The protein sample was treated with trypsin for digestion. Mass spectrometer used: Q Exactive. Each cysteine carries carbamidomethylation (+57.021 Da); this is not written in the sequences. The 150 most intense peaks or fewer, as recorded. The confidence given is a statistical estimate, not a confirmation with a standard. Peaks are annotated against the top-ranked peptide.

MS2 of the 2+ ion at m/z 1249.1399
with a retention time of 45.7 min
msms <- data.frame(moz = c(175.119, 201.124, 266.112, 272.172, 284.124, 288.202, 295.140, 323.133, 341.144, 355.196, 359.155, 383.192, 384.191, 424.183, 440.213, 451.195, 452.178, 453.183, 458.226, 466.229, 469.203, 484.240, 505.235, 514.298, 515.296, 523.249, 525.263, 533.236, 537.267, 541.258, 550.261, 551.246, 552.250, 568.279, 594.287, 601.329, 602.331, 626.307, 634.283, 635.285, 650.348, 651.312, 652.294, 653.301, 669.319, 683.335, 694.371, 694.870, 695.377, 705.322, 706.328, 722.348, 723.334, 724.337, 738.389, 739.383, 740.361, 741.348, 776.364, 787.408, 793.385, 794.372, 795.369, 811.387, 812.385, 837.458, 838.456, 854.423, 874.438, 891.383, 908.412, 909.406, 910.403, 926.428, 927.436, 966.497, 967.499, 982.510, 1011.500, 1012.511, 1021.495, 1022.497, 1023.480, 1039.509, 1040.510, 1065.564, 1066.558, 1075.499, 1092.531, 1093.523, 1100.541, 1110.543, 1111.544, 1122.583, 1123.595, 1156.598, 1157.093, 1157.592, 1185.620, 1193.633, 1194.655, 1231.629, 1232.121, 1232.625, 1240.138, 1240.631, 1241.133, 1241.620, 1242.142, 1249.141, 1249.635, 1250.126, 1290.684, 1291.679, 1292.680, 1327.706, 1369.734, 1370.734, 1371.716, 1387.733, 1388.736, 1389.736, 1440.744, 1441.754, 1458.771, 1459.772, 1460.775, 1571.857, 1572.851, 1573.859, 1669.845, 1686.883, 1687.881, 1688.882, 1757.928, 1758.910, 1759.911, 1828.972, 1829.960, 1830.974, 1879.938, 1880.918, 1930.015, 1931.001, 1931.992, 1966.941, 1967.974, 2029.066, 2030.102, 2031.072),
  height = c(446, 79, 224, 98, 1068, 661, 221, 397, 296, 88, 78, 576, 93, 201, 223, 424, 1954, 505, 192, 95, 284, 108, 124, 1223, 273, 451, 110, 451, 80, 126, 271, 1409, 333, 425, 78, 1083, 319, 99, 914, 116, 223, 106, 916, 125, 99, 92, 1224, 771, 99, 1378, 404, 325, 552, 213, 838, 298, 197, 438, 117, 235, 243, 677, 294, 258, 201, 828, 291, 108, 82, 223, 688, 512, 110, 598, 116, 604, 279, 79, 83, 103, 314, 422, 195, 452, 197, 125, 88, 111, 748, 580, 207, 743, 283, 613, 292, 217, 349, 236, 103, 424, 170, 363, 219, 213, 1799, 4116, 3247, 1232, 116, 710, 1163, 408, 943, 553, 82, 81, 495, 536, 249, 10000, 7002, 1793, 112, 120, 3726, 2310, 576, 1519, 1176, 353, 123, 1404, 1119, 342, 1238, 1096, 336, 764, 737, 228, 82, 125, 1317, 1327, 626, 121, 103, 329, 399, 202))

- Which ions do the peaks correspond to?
  175.119,y1
288.202,y2
514.298,y4
601.329,y5
738.389,y6
837.458,y7
966.497,y8
1065.564,y9
1122.583,y10
1193.633,y11
1290.684,y12
1387.733,y13
694.371,y13++
1458.771,y14
1571.857,y15
1686.883,y16
1757.928,y17
1828.972,y18
1930.015,y19
2029.066,y20
1156.598,y23++
469.203,b5
568.279,b6
669.319,b7
740.361,b8
811.387,b9
926.428,b10
1039.509,b11
1110.543,b12
1369.734,y13-H2O
1440.744,y14-H2O
1441.754,y14-NH3
1669.845,y16-NH3
266.112,b3-NH3
323.133,b4-NH3
451.195,b5-H2O
452.178,b5-NH3
550.261,b6-H2O
551.246,b6-NH3
651.312,b7-H2O
652.294,b7-NH3
722.348,b8-H2O
723.334,b8-NH3
793.385,b9-H2O
794.372,b9-NH3
908.412,b10-H2O
1021.495,b11-H2O
1022.497,b11-NH3
1092.531,b12-H2O
1879.938,b20-NH3
1966.941,b21-NH3
1240.138,precursor-H2O++
1240.631,precursor-NH3++
1249.141,precursor++
201.124,internal VT
284.124,internal PGE
341.144,internal GPGE
359.155,internal TAAD
383.192,internal PGEV
484.240,internal PGEVT
384.191,internal PGEV isotope
453.183,b5-NH3 isotope
552.250,b6-NH3 isotope
602.331,y5 isotope
653.301,b7-NH3 isotope
694.870,y13++ isotope
695.377,y13++ 2nd isotope
724.337,b8-NH3 isotope
795.369,b9-NH3 isotope
812.385,b9 isotope
838.456,y7 isotope
927.436,b10 isotope
967.499,y8 isotope
1040.510,b11 isotope
1066.558,y9 isotope
1111.544,b12 isotope
1123.595,y10 isotope
1157.093,y23++ isotope
1157.592,y23++ 2nd isotope
1241.133,precursor-NH3++ isotope
1249.635,precursor++ isotope
1291.679,y12 isotope
1292.680,y12 2nd isotope
1370.734,y13-H2O isotope
1388.736,y13 isotope
1389.736,y13 2nd isotope
1459.772,y14 isotope
1460.775,y14 2nd isotope
1572.851,y15 isotope
1573.859,y15 2nd isotope
1687.881,y16 isotope
1688.882,y16 2nd isotope
1829.960,y18 isotope
1830.974,y18 2nd isotope

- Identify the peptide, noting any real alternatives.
  1. QGPGEVTAADIAPPAGVEVHSPELR (confidence 99%)

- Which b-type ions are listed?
  b5, b6, b7, b8, b9, b10, b11 and b12.